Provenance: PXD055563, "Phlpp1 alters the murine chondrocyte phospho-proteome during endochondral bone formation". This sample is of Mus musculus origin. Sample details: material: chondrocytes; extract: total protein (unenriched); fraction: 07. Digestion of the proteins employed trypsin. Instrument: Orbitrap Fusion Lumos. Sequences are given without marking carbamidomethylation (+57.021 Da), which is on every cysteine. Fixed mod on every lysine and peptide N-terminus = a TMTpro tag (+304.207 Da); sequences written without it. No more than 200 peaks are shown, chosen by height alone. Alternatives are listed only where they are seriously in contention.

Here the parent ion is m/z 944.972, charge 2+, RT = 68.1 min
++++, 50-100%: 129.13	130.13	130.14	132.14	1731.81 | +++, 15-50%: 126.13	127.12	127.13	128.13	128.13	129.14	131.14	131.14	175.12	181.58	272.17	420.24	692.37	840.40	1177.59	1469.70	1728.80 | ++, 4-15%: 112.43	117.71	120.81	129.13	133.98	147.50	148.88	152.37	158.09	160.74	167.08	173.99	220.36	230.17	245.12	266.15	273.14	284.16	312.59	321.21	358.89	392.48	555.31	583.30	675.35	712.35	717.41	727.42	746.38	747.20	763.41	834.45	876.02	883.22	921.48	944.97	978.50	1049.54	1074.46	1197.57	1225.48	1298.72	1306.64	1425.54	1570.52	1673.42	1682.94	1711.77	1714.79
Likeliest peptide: DYEQAGSAAPSVFSR (99%)
Modifications: only the fixed ones
Monoisotopic mass: 1887.9287 Da
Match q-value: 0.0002
Source protein: Musculoskeletal embryonic nuclear protein 1 (Mustn1, Q99JI1)
Position in protein: 46-60
Taxon: Mus musculus
Neutral mass: 1887.929 Da
Fragment ions: y1 +R (175.12), y6 (692.37), y7 +A (763.41), y8 +A (834.45), y9 +S (921.48), y10 +G (978.50), y11 +A (1049.54), y12 +Q (1177.59), y13 +E (1306.64), y14 +Y (1469.70), b1 +D (420.24), b2 +Y (583.30), b3 +E (712.35), b4 +Q (840.40), b9 (1197.57), y1-NH3 (158.09), y2-NH3 (245.12), y6-NH3 (675.35), y7-NH3 (746.38), a2 (555.31), prec 2+ (944.97), int(PSV-H2O) (266.15), int(PSV) (284.16), reporter (126.13), reporter (127.12), reporter (127.13), reporter (128.13), reporter (128.13), reporter (129.13), reporter (129.13), reporter (129.14), reporter (130.13), reporter (130.14), reporter (131.14), reporter (131.14), reporter (132.14)